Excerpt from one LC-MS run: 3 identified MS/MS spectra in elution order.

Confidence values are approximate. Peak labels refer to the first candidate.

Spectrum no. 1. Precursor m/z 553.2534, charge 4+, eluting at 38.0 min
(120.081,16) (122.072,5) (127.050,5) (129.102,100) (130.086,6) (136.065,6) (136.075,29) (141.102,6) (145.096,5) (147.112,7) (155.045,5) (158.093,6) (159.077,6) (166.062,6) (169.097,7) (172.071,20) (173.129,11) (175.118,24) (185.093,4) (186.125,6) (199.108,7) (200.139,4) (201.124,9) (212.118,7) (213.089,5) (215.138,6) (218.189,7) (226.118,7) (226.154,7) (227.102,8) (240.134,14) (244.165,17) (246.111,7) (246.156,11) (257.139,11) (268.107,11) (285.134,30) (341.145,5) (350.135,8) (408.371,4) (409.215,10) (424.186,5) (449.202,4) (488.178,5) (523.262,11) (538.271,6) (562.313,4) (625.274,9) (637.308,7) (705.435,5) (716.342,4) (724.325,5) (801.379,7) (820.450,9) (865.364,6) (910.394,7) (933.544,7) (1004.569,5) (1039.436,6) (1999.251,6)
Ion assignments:
285.134 b2
136.075 imm Y
175.118 y1
120.081 imm F
523.262 y4
246.156 y2
257.139 a2
409.215 y3
625.274 b5
637.308 y5
910.394 y8
1039.436 y9
158.093 y1-NH3
341.145 internal-PEN
488.178 internal-PENM[Oxidation]
724.325 y6
Putative peptide: FHPENM[Oxidation]ITGKEDASNNYAR 0.99
Theoretical neutral mass: 2208.9858 Da | Explained intensity: 32% | Measured neutral mass: 2208.984 Da | Residues the ladder does not order: F1-H2, P3-N5, M6-K10, D12-A13

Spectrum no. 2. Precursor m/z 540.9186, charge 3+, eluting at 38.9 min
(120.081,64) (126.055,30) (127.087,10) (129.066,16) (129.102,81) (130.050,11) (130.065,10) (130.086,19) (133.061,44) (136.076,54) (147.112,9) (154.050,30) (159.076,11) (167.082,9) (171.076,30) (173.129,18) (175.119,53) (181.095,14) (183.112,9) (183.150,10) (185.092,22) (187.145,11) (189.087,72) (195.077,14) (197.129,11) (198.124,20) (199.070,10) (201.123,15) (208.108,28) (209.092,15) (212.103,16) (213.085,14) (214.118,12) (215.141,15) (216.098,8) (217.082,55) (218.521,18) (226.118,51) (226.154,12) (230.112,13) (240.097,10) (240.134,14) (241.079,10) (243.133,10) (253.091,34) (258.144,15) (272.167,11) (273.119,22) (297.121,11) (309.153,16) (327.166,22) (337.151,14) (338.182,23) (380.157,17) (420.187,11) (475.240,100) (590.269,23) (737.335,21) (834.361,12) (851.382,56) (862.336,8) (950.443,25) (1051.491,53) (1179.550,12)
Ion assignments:
475.240 y3
189.087 a2
120.081 imm F
851.382 y6
217.082 b2
136.076 imm Y
175.119 y1
1051.491 y8
226.118 internal-QP
253.091 internal-DH
950.443 y7
590.269 y4
338.182 y2
327.166 internal-PQT
737.335 y5
198.124 internal-QP-CO
173.129 internal-TV-CO
212.103 internal-QT-H2O
309.153 internal-PQT-H2O
201.123 internal-TV
230.112 internal-QT
214.118 internal-VN
1179.550 y9
199.070 b2-H2O
183.112 internal-TV-H2O
Putative peptide: SEQPQTVNFDHYR 0.99
Theoretical neutral mass: 1619.7328 Da | Explained intensity: 56% | Measured neutral mass: 1619.734 Da | Residues the ladder does not order: S1-E2, Q3-P4

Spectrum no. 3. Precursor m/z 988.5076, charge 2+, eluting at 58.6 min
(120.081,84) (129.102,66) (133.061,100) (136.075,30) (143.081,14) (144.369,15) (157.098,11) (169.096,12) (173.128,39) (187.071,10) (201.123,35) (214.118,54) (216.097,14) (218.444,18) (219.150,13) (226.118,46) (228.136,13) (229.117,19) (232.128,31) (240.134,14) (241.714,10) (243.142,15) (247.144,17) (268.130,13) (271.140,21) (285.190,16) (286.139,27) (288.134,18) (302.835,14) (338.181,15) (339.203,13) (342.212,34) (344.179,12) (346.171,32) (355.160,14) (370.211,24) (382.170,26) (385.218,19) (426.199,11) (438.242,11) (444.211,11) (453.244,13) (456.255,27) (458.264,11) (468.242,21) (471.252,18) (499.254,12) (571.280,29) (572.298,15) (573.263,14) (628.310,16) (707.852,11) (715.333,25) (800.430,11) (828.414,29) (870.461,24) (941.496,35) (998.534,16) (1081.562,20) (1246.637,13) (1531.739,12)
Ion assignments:
133.061 y1
120.081 imm F
214.118 y2-H2O
941.496 b10
346.171 y4
232.128 y2
571.280 b6
828.414 b9
456.255 b5
286.139 internal-VEG
715.333 b8
271.140 y3-H2O
1081.562 b12-H2O
385.218 b4
471.252 b10++
628.310 b7
998.534 b11
143.081 b2
1246.637 b13
268.130 internal-VEG-H2O
438.242 b5-H2O
Putative peptide: AANKADGSLIGTFVEGVGGVN 0.99
Theoretical neutral mass: 1975.0011 Da | Explained intensity: 46% | Measured neutral mass: 1975.001 Da | Residues the ladder does not order: N3-K4, T12-F13, V14-V17

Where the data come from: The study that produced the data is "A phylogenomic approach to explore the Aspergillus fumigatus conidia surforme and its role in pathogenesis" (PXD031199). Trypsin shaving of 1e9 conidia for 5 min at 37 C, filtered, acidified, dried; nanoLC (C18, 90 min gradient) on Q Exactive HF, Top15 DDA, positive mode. Enzymatic digestion was performed using trypsin. Measurements were performed with Q Exactive HF as the instrument.